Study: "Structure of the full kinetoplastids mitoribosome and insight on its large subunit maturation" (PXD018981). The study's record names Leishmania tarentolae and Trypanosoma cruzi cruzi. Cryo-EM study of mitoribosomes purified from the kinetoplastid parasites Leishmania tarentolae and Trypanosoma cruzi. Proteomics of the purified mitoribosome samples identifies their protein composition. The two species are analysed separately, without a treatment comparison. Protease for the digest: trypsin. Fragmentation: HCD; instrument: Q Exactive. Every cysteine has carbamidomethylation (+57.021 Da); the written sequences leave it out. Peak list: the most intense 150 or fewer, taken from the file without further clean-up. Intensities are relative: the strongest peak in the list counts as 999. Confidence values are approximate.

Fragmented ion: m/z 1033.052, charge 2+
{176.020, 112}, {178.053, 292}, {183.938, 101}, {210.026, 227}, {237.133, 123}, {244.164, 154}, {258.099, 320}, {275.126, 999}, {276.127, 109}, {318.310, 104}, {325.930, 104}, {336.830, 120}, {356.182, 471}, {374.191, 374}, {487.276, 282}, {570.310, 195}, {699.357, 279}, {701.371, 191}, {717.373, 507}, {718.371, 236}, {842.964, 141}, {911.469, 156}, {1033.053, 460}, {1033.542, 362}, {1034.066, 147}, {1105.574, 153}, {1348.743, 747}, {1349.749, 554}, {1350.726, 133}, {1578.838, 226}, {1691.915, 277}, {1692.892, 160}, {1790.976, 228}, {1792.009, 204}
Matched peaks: int HV = 237.133 | y2 = 244.164 | b2 = 275.126 | b2 iso1 = 276.127 | b3-H2O = 356.182 | b3 = 374.191 | b4 = 487.276 | b5-H2O = 570.310 | b6-H2O = 699.357 | y5 = 701.371 | b6 = 717.373 | b6 iso1 = 718.371 | b8 = 911.469 | parent^2 = 1033.053 | y11 = 1348.743 | y11 iso1 = 1349.749 | y13 = 1578.838 | y14 = 1691.915 | y15 = 1790.976
Possible identities:
1. HHVLTEPPKPVEWRDPK	probable
Modifications: none
From protein: Chromosome passenger complex (CPC) protein INCENP N terminal (LtaPh_3539500, A0A640KUY9)
Protein's organism: Leishmania tarentolae
Measured neutral mass: 2064.089 Da
Order not fixed by the main ion series: T5-E6, K9-E12, W13-D15, P16-K17